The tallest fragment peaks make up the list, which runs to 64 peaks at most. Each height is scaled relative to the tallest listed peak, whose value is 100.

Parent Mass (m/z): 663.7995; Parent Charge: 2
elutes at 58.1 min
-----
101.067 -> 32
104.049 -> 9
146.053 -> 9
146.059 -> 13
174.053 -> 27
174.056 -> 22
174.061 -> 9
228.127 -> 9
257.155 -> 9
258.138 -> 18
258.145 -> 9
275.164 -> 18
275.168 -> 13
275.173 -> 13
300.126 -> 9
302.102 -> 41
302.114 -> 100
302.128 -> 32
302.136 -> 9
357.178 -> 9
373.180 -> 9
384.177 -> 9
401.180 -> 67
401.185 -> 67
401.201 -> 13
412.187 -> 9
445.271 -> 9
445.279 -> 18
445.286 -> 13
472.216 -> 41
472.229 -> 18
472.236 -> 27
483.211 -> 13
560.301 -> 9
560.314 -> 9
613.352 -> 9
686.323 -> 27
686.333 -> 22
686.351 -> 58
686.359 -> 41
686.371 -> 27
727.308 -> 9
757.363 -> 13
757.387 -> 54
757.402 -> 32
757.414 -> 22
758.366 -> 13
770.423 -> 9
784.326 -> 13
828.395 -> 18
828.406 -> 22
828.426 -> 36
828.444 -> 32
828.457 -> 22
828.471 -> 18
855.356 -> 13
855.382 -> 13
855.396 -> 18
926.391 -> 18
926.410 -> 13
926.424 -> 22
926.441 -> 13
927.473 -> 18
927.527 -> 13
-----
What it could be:
  [+42.0106]-MQVAAGS[+79.9663]DGIQK 0.99
Modifications: acetylation on the N-terminus and phosphorylation on S7
Molecular formula: C51H88N15O22PS
Backbone bonds with an ion: 9 of 11
Protein match: V-type proton ATPase subunit G (CHLRE_11g468550v5, A8JC42)
Residues: 1-12
What each peak is:
m/z 275.173: y2
m/z 445.279: y4
m/z 560.301: y5
m/z 727.308: y6
m/z 784.326: y7
m/z 855.356: y8
m/z 926.391: y9
m/z 174.056: b1
m/z 302.114: b2
m/z 401.185: b3
m/z 472.216: b4
m/z 258.145: y2-NH3
m/z 686.351: y7-H3PO4
m/z 757.387: y8-H3PO4
m/z 828.426: y9-H3PO4
m/z 927.473: y10-H3PO4

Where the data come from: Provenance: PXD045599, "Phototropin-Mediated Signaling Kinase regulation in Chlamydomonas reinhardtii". The material is from Chlamydomonas reinhardtii. Proteins were digested with trypsin. The measurements were made on TripleTOF 5600.